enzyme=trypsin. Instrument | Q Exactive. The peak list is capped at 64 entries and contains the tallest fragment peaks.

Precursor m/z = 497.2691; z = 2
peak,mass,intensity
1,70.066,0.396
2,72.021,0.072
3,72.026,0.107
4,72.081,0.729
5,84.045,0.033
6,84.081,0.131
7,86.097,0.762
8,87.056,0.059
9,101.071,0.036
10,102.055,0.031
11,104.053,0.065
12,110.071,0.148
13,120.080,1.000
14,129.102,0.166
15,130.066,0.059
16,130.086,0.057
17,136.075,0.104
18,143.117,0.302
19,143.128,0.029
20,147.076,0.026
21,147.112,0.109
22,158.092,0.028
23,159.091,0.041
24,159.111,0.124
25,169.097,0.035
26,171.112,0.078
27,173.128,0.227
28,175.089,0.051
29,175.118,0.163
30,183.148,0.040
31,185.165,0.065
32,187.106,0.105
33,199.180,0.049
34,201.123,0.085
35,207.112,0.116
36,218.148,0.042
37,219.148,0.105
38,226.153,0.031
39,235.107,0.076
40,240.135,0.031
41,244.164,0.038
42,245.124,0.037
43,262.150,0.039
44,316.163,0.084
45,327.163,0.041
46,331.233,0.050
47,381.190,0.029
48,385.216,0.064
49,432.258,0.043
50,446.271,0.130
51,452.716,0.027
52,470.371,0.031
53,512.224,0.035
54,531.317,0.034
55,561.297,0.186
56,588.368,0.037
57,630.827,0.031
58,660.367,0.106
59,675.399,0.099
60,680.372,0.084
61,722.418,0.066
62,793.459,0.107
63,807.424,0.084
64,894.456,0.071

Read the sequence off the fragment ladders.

From precursor m/z 497.2691 and charge 2+, the neutral mass comes to 992.524 Da.

The y ladder begins at 19.018 (water plus a proton) and is read from the C-terminus:
y1 175.118: +156.100 = R
y2 262.150: +87.032 = S
y4 446.271: +184.121 = maybe A + L/I; order not shown
y5 561.297: +115.026 = D
y6 660.367: +99.070 = V
y7 807.424: +147.057 = F
y8 894.456: +87.032 = S
What remains between the final y ion and the whole peptide (MH+)? 99.07 = V

Combined: VSFVD{184.121}SR. These steps give only the mass of each gap.

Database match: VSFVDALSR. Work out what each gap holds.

- AL: calculated 184.121, observed 184.121
Whole peptide: calculated 992.529 Da, measured 992.524.

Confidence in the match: 0.99
Explained peaks: 175.118 -> y(1), 262.150 -> y(2), 446.271 -> y(4), 561.297 -> y(5), 660.367 -> y(6), 807.424 -> y(7), 894.456 -> y(8), 187.106 -> b(2), 158.092 -> y(1)-NH3, 245.124 -> y(2)-NH3, 169.097 -> b(2)-H2O, 316.163 -> b(3)-H2O, 159.111 -> a(2), 173.128 -> int(LS-CO), 201.123 -> int(LS), 207.112 -> int(SF-CO), 235.107 -> int(SF), 72.081 -> imm. V, 86.097 -> imm. L/I, 120.080 -> imm. F